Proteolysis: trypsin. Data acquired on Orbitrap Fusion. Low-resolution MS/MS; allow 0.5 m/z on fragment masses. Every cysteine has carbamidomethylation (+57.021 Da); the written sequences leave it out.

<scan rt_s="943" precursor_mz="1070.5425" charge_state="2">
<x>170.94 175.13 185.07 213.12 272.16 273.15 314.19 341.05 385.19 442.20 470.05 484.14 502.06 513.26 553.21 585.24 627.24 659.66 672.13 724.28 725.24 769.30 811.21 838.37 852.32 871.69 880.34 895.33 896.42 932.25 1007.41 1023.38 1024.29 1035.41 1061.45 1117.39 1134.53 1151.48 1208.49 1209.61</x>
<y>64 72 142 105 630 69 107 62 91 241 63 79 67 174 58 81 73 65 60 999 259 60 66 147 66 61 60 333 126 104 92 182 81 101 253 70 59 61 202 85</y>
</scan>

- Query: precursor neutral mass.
  2139.070 Da. Working: subtract the proton mass 1.00728 from the m/z, then multiply by 2.

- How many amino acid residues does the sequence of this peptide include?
  22 residues in total.

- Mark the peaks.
  * 175.13 = y1 +R
* 272.16 = y2 +P
* 385.19 = y3 +L
* 442.20 = y4 +G
* 513.26 = y5 +A
* 627.24 = y6 +N
* 724.28 = y7 +P
* 838.37 = y8 +N
* 895.33 = y9 +G
* 1023.38 = y10 +Q
* 1151.48 = y11 +Q
* 1208.49 = y12 +G
* 769.30 = y16++
* 213.12 = b2 +LV
* 314.19 = b3 +T
* 502.06 = b5 +ST
* 932.25 = b10
* 1117.39 = b12 +GQ
* 1134.53 = y11-NH3
* 484.14 = b5-H2O
* 585.24 = b6-H2O
* 672.13 = b7-H2O
* 185.07 = a2
* 1061.45 = parent-H2O++
* 725.24 = y7 M+1
* 896.42 = y9 M+1
* 1024.29 = y10 M+1
* 1209.61 = y12 M+1

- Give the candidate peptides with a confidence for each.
  LVTSTTSGGQGQQGNPNAGLPR
Confidence in the match: almost certain
Could also be: none close

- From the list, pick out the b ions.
  b2, b3, b5, b10 and b12.

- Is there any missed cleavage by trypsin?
  No missed cleavages.

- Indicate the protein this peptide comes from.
  Negative elongation factor A (Nelf-A, Q86NP2, Drosophila melanogaster), residues 1099 to 1120.